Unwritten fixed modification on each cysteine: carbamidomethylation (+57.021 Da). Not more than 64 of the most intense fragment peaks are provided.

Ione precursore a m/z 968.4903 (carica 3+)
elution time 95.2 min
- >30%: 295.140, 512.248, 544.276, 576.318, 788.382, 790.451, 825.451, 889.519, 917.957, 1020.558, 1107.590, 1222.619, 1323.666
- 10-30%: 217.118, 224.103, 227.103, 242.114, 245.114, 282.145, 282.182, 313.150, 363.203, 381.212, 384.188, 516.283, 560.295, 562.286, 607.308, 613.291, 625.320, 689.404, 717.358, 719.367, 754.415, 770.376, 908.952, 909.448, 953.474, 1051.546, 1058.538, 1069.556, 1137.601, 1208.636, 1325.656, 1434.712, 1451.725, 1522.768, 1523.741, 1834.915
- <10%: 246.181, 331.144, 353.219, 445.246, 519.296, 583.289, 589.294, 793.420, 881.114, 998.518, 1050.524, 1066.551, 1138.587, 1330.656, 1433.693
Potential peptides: no reliable match
Observed mass: 2902.449 Da

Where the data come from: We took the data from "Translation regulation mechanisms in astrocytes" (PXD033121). Organism(s): Mus musculus. Cleaved with trypsin. MS2 spectra: HCD, acquired on Q Exactive HF.